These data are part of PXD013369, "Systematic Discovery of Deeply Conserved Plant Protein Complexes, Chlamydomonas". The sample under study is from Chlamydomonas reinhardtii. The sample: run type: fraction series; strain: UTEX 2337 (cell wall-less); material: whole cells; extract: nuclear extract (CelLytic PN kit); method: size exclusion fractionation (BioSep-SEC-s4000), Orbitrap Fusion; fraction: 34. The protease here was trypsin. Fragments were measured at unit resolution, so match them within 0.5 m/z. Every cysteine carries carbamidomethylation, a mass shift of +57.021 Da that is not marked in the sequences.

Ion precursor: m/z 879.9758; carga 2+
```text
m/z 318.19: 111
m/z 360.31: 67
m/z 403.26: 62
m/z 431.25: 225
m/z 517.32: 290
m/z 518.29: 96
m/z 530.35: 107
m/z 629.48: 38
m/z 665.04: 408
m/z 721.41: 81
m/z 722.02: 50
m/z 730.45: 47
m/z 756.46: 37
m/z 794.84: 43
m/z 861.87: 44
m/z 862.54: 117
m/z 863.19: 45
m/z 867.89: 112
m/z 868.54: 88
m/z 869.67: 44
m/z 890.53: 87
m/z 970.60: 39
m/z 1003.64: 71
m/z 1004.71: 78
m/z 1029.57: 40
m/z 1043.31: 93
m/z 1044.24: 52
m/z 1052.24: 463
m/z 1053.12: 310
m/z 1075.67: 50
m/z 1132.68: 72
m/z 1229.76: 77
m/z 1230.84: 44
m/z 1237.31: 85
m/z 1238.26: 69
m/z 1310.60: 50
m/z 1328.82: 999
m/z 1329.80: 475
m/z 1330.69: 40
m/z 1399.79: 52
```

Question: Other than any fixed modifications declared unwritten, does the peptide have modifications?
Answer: Negative.

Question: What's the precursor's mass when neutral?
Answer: In daltons, 1757.937, from (m/z − 1.00728) × 2.

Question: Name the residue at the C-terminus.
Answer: R = arginine.

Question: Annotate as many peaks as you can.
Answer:
| m/z | ion |
|---|---|
| 360.31 | y3 |
| 530.35 | y5 |
| 629.48 | y6 |
| 730.45 | y7 |
| 890.53 | y8 |
| 1003.64 | y9 |
| 1132.68 | y10 |
| 1328.82 | y12 |
| 665.04 | y12(2+) |
| 721.41 | y13(2+) |
| 318.19 | b3 |
| 756.46 | b7 |
| 1029.57 | b9 |
| 1229.76 | b11 |
| 1399.79 | b13 |
| 403.26 | a4 |
| 431.25 | y4 or b4 |
| 1230.84 | b11 isotope |
| 1329.80 | y12 isotope |

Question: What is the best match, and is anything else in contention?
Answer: AVFIPVELCTVVAGQR [99%]

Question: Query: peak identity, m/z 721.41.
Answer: The signal at m/z 721.41 is annotated y13(2+): the last 13 residues (IPVELCTVVAGQR), charge 2+.

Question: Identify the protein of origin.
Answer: Argonaute-like protein (CHLRE_16g689647v5, A0A2K3CW87), residues 484 to 499.

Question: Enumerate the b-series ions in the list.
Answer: b3, b7, b9, b11 and b13.

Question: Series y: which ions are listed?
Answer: y3, y5, y6, y7, y8, y9, y10, y12 and y13.